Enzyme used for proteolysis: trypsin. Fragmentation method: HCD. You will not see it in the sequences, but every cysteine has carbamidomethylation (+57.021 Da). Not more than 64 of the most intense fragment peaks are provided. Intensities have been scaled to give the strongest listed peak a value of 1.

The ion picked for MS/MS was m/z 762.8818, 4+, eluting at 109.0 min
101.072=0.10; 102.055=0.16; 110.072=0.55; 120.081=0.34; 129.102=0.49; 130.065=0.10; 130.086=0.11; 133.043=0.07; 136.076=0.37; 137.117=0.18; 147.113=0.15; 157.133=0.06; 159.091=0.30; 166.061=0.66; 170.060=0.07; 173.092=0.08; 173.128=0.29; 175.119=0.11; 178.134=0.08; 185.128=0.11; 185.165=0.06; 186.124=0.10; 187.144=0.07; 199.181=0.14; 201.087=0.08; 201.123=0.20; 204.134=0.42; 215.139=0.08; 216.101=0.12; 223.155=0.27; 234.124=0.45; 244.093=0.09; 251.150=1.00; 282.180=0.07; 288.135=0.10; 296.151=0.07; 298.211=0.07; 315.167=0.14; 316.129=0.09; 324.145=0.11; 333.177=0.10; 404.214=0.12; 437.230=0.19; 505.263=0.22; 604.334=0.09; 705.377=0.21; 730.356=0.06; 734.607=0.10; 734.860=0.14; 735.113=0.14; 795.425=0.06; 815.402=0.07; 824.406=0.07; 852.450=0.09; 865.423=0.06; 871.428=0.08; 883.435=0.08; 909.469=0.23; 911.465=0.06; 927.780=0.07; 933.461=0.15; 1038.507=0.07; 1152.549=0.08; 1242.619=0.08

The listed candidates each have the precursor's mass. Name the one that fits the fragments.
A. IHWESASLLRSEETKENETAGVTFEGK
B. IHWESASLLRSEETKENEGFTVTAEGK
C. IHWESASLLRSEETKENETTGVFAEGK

IHWESASLLRSEETKENEGFTVTAEGK, labeled B.

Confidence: almost certain, 99%
Explained peaks: 251.150: b2 | 110.072: H immonium | 129.102: y1-H2O | 204.134: y2 | 120.081: F immonium | 159.091: W immonium | 173.128: int(SL-CO) | 223.155: a2 | 909.469: y9 | 505.263: y5 | 705.377: y7 | 201.123: int(SL) | 437.230: b3 | 102.055: E immonium | 147.113: y1 | 933.461: y25³⁺ | 735.113: y26⁴⁺ 13C2 | 734.860: y26⁴⁺ 13C | 315.167: y3-H2O | 404.214: y4 | 324.145: int(HW) | 130.086: y1-NH3 | 186.124: y2-H2O | 333.177: y3 | 734.607: y26⁴⁺ | 288.135: int(WE-CO) | 852.450: y8 | 604.334: y6 | 244.093: int(EN) | 316.129: int(WE) | 173.092: int(TA) | 871.428: y24³⁺ | 1152.549: y11 | 201.087: int(AE) | 1038.507: y10 | 296.151: int(HW-CO)